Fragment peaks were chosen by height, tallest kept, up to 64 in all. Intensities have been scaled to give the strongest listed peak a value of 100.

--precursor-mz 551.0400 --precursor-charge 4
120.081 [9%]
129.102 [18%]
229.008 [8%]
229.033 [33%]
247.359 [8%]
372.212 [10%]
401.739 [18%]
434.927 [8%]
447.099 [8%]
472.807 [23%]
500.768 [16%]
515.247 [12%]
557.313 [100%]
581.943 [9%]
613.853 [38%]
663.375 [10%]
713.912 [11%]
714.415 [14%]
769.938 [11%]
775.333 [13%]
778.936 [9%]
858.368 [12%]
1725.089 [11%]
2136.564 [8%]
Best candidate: KGAEEMETVIPVDVMRRAGI (prob. 0.90)
Theoretical neutral mass: 2200.1344 Da; Mass error: -1.6 ppm; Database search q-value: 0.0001; Source protein: Parkinson disease protein 7 (PARK7, Q99497); Residues: 12-31; Organism: Homo sapiens; Measured neutral mass: 2200.131 Da
Explained peaks:
| m/z | ion |
|---|---|
| 120.081 | b3-H2O++ |
| 401.739 | y7++ |
| 515.247 | b5+ |
| 557.313 | y10++ |
| 613.853 | y11++ |
| 713.912 | y13++ |
| 714.415 | y13++ 13C |
| 775.333 | b7+ |
| 858.368 | b8-H2O+ |

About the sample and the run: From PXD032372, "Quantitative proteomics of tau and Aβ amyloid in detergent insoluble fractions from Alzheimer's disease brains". Derived from Homo sapiens. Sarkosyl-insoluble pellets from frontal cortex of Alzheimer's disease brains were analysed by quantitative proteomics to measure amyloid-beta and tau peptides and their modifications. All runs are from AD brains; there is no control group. Protein cleavage by Lys-N. Measured on Orbitrap Eclipse (HCD).